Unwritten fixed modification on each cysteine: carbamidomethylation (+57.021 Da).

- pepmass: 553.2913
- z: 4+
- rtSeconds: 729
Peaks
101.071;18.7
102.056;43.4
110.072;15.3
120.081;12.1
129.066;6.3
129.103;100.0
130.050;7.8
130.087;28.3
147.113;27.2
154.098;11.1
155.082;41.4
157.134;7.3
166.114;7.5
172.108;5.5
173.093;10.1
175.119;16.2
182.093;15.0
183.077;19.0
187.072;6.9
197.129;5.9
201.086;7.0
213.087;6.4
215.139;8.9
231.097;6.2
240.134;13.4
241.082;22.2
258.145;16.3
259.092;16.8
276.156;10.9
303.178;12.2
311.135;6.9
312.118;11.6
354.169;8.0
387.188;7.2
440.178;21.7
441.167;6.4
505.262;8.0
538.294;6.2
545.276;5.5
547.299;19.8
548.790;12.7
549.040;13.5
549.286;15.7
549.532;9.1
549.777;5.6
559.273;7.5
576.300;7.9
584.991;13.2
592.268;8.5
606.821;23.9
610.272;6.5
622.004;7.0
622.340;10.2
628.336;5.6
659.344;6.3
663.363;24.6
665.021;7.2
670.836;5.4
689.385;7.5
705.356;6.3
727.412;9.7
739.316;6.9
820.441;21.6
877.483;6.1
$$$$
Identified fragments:
y1 +K 147.113
y2 +E 276.156
y4 +TQ 505.262
y5 +A 576.300
y6 +L 689.385
y9++ +RTE 538.294
y10++ +H 606.821
y11++ +L 663.363
y12++ +K 727.412
y14++ +GE 820.441
y14+++ 547.299
y15+++ +I 584.991
y1-H2O 129.103
y1-NH3 130.087
y2-H2O 258.145
y3-NH3 387.188
y5-NH3 559.273
b2-H2O 182.093
b2-NH3 183.077
b3-H2O 311.135
b3-NH3 312.118
b4-H2O 440.178
b4-NH3 441.167
a1 101.071
a2 172.108
prec-H2O++++ 548.790
prec-NH3++++ 549.040
int. AT-H2O 155.082
int. AT 173.093
int. GE 187.072
int. AE 201.086
int. TE-H2O 213.087
int. TE 231.097
int. EE-H2O 241.082
int. EE 259.092
E immonium 102.056
H immonium 110.072
prec-NH3++++ isotope 549.286
prec-NH3++++ 2nd isotope 549.532
Putative peptide: QAEEIGEKLHRTELATQEK [99%]
Monoisotopic mass: 2209.1339 Da | Precursor mass error: +1.0 ppm | Backbone bonds with an ion: 11 of 18 | Protein match: Plectin (PLEC, Q15149) | Neutral mass: 2209.136 Da

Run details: In terms of species, the sample is from Homo sapiens. Sample details: material: peripheral blood mononuclear cells; treatment: inflammatory stimulation; extract: nuclear proteins; method: Q Exactive LC-MS/MS. enzyme=trypsin. Fragmentation method: HCD.